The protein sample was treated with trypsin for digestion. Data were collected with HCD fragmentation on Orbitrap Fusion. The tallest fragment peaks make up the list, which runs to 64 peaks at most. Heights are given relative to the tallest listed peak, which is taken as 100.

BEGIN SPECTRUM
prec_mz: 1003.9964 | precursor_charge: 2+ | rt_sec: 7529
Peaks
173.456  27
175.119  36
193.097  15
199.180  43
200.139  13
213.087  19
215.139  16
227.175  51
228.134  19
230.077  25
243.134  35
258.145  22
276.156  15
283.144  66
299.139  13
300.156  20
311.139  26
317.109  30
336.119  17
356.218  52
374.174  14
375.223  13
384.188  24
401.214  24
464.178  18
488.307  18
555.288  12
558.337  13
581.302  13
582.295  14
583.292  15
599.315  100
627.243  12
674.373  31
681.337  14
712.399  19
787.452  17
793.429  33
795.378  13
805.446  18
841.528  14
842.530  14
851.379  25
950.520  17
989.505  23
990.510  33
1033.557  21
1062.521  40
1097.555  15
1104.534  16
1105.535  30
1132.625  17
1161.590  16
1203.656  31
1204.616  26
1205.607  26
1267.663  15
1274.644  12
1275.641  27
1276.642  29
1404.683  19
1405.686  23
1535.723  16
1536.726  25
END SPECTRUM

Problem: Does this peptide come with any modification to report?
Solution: Yes; oxidation on M9.

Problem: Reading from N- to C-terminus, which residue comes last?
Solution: K (lysine).

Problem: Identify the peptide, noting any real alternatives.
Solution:
1) YFSNDIAVM(+15.99)YLGELVEK 99%

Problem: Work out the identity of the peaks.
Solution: 276.156 is y2+, 375.223 is y3+, 488.307 is y4+, 674.373 is y6+, 787.452 is y7+, 950.520 is y8+, 1097.555 is y9+, 1267.663 is y11+, 311.139 is b2+, 627.243 is b5+, 258.145 is y2-H2O+, 1033.557 is y9-CH4SO+, 1132.625 is y10-CH4SO+, 1203.656 is y11-CH4SO+, 283.144 is a2+

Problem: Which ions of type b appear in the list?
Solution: b2 and b5.

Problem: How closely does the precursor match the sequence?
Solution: The deviation from the calculated m/z of 1003.9926 is +3.8 ppm.